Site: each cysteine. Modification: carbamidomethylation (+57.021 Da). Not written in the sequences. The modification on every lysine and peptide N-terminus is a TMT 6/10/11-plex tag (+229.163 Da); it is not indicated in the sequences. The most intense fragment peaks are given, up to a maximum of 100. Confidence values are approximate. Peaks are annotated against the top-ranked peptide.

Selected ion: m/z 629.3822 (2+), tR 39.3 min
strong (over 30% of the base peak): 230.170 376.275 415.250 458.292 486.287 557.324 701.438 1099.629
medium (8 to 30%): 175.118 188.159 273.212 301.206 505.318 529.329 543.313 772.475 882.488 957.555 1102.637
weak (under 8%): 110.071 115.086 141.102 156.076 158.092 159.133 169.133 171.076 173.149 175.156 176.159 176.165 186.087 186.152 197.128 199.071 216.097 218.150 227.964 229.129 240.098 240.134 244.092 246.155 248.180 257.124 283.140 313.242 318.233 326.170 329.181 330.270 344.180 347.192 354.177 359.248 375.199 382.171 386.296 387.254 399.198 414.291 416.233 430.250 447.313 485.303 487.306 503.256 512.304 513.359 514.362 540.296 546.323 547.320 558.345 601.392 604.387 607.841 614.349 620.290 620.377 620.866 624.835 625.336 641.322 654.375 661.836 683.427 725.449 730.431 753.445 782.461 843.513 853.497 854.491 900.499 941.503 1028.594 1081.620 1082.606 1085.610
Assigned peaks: internal-NA-CO = 158.092 | internal-PV-CO = 169.133 | internal-NA = 186.087 | internal-PV = 197.128 | intact tag = 230.170 | internal-AAP = 240.134 | internal-NAA = 257.124 | a(1) = 273.212 | b(1) = 301.206 | internal-PVE = 326.170 | internal-NAAP = 354.177 | y(1)-NH3 = 359.248 | y(1) = 376.275 | a(2) = 387.254 | b(2) = 415.250 | a(3) = 458.292 | b(3) = 486.287 | y(2)-H2O = 487.306 | y(2) = 505.318 | a(4) = 529.329 | b(4)-NH3 = 540.296 | b(4) = 557.324 | y(3) = 604.387 | parent-H2O(2+) = 620.377 | parent-NH3(2+) = 620.866 | b(5) = 654.375 | y(4)-H2O = 683.427 | y(4) = 701.438 | a(6) = 725.449 | b(6) = 753.445 | y(5) = 772.475 | y(6) = 843.513 | a(7) = 854.491 | b(7) = 882.488 | y(7) = 957.555
Top candidate: ANAAPVEK (prob. 99%)
Modified residues: only the fixed ones
Theoretical neutral mass: 1256.7494 Da
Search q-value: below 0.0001
Neutral mass: 1256.750 Da

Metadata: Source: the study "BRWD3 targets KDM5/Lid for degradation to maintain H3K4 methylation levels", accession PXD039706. The sample was taken from Drosophila melanogaster. The study asks how the Cul4-DDB1 substrate receptor BRWD3 controls H3K4 methylation in Drosophila. Anti-HA immunoprecipitates from embryos expressing BRWD3-HA and from Oregon-R control embryos (three biological replicates each) were TMT-labelled, pooled and analysed together to find BRWD3 interactors. Recorded for this sample: material: embryos; time: 18-24 h after egg laying; extract: anti-HA immunoprecipitation; mixed conditions: BRWD3-HA IP and Oregon-R control IP, 3 replicates each. Protease: trypsin. The instrument in this experiment was Orbitrap Fusion; ions were fragmented by HCD.